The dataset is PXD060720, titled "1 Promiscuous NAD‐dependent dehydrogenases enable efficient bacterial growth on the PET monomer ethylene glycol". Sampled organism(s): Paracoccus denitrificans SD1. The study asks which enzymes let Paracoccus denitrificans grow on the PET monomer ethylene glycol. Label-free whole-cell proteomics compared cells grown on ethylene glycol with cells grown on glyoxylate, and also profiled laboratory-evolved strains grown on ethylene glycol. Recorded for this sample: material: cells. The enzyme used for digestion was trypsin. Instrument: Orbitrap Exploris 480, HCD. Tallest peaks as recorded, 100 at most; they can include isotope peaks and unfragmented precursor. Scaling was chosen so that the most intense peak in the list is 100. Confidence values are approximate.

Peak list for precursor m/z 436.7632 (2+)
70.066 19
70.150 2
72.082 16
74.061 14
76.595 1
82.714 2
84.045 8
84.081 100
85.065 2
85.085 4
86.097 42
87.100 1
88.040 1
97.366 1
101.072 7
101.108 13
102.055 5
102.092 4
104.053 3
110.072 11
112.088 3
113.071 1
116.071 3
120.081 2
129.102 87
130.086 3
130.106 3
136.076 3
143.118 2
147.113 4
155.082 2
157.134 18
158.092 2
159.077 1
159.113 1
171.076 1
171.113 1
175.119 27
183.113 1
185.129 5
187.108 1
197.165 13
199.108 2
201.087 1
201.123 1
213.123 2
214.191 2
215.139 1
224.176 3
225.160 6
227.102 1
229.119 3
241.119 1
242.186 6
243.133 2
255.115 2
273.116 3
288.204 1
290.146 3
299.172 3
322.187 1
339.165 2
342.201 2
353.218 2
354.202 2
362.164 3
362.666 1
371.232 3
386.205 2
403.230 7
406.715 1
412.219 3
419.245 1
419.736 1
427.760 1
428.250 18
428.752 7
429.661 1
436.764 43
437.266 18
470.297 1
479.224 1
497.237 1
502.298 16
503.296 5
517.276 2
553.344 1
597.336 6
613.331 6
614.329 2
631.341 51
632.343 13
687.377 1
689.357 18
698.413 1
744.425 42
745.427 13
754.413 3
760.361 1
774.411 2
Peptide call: KLEVIDR
Est. probability: 99%
Formula: C38H69N11O12
Intensity explained: 64%
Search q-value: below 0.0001
Protein match: Acetyl-coenzyme A carboxylase carboxyl transferase subunit alpha (accA, A1B4I6)
Position in protein: 256-262
Stretches of unproven order: none
Peak assignments: 72.082 immonium V, 84.045 immonium E-H2O, 84.081 immonium K-NH3, 85.085 immonium K-NH3 isotope, 86.097 immonium L/I, 87.100 immonium L/I isotope, 88.040 immonium D, 101.108 a1, 102.055 immonium E, 112.088 immonium R-NH3, 158.092 y1-NH3, 175.119 y1, 201.123 internal EV-CO, 214.191 a2, 215.139 internal LE-CO, 224.176 b2-H2O, 225.160 b2-NH3, 229.119 internal EV, 242.186 b2, 243.133 internal LE, 273.116 y2-NH3, 290.146 y2, 342.201 internal LEV, 353.218 b3-H2O, 354.202 b3-NH3, 371.232 b3, 386.205 y3-NH3, 403.230 y3, 427.760 prec-H2O++, 428.250 prec-NH3++, 428.752 prec-NH3++ isotope, 436.764 prec++, 437.266 prec++ isotope, 470.297 b4, 502.298 y4, 613.331 y5-H2O, 614.329 y5-H2O isotope, 631.341 y5, 632.343 y5 isotope, 698.413 b6, 744.425 y6, 745.427 y6 isotope